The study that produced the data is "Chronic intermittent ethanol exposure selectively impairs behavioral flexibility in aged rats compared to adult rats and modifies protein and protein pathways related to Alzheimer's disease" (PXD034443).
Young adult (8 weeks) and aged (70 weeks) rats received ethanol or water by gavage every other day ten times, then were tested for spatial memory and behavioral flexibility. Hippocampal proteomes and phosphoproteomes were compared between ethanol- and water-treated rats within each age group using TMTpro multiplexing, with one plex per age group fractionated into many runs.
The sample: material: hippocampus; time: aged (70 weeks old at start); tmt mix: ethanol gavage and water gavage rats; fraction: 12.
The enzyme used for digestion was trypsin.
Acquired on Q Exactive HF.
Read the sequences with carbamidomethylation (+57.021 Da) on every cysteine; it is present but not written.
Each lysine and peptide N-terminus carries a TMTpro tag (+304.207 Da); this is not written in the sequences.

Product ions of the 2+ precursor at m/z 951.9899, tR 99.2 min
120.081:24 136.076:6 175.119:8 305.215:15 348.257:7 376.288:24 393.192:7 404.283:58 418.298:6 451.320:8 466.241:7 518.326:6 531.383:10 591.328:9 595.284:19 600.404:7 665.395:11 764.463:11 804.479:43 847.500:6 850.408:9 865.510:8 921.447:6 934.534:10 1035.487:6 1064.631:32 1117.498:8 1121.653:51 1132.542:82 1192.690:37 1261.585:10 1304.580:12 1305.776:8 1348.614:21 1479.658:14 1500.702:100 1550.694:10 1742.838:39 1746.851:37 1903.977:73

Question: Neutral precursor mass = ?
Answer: Neutral mass = 2 × (m/z − 1.00728) = 1901.965 Da.

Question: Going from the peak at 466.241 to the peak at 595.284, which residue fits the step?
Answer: The spacing of 129.043 matches glutamate (E), whose residue mass is 129.043.

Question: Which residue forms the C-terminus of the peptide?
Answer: Arginine, R.

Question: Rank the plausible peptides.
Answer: VPVWYIMDEFGSR
Confidence in the match: 0.99

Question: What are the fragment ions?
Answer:
- 404.283: b1
- 376.288: a1
- 120.081: F immonium
- 595.284: y5
- 305.215: cleaved tag
- 175.119: y1
- 1117.498: y9
- 466.241: y4
- 600.404: b3
- 136.076: Y immonium

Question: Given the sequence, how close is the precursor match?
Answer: Calculation gives m/z 951.9908, hence an error of -0.9 ppm.

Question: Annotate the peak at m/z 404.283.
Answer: The identity of the m/z 404.283 peak is b1: the first residue (V), charge 1+.

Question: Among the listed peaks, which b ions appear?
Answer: b1 and b3.